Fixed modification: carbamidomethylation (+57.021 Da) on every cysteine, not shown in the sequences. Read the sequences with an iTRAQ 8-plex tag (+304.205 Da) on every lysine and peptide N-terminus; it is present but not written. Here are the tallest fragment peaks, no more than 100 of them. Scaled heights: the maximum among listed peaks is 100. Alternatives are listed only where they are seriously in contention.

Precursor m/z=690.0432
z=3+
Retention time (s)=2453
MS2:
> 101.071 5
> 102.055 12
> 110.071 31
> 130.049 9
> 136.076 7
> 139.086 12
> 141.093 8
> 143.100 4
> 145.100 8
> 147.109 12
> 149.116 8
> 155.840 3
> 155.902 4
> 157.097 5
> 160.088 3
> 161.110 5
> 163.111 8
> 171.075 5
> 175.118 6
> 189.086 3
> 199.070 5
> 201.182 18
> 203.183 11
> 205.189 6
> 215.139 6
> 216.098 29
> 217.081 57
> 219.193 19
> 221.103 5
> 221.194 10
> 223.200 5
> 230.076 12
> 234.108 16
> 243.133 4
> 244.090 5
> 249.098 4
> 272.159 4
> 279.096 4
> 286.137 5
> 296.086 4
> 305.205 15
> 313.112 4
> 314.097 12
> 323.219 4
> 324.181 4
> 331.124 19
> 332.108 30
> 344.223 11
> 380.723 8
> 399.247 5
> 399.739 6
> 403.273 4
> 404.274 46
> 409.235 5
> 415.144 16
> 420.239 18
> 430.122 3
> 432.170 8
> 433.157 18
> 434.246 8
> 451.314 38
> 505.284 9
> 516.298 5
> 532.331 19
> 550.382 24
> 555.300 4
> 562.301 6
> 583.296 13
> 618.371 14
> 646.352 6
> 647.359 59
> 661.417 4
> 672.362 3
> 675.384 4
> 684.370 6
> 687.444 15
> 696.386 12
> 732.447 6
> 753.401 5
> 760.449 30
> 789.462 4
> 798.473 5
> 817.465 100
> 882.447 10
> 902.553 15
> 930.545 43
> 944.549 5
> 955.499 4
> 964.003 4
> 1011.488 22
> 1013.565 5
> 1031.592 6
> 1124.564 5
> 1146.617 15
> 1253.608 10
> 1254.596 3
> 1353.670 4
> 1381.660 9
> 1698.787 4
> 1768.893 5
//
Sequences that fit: {"DYLGEELEQHVK": 0.99}
Monoisotopic mass: 2067.1098 Da; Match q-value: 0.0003; Protein's organism: Penaeus vannamei; Order not shown by the fragments: none
Annotation: 451.314 y1, 550.382 y2, 687.444 y3, 344.223 y3++, 944.549 y5, 420.239 b1, 583.296 b2, 696.386 b3, 753.401 b4, 882.447 b5, 1011.488 b6, 1124.564 b7, 1253.608 b8, 1381.660 b9, 798.473 y4-NH3, 399.739 y4-NH3++, 555.300 a2, 1353.670 a9, 684.370 p-NH3+++, 101.071 immonium Q, 102.055 immonium E, 110.071 immonium H, 136.076 immonium Y

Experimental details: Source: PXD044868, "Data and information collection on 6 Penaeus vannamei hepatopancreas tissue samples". Material from Penaeus vannamei was analysed. Sample details: material: hepatopancreas; treatment: white spot syndrome virus infection; time: 12 h post infection. The peptides come from proteins digested with trypsin. Note that the instrument was Q Exactive HF.